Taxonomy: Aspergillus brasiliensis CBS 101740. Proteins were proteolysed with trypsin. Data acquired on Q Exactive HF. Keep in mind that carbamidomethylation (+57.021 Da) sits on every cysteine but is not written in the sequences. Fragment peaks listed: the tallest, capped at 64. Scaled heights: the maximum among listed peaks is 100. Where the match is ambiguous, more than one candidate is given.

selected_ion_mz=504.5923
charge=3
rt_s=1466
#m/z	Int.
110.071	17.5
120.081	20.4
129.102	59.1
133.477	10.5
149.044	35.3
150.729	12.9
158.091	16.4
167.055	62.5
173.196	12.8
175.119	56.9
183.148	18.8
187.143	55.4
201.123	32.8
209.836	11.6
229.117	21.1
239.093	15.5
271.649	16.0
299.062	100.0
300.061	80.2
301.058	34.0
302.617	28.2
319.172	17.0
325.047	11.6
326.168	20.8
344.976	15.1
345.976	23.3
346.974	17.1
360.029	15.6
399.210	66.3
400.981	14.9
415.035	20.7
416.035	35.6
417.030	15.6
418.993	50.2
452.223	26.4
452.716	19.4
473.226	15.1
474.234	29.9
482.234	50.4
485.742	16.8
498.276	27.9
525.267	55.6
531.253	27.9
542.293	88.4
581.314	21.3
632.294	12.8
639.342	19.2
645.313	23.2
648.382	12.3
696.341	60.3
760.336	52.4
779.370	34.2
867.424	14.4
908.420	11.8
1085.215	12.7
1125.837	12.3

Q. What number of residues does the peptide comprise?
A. It has 13 residues.

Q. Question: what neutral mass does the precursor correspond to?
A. 1510.755 Da, where the mass equals 3 times (m/z − 1.00728).

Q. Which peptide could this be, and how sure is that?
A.
#1 KGEINPLDM[+15.9949]VSHR: 0.99

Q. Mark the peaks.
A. 110.071 (imm(H)) | 158.091 (y(1)-NH3) | 175.119 (y(1)) | 271.649 (b(5) 2+) | 326.168 (int(PLD)) | 399.210 (y(3)) | 485.742 (y(8) 2+) | 498.276 (y(4)) | 525.267 (b(5)-NH3) | 542.293 (b(5)) | 581.314 (y(5)-CH4SO) | 639.342 (b(6)) | 645.313 (y(5)) | 696.341 (y(6)-CH4SO) | 760.336 (y(6))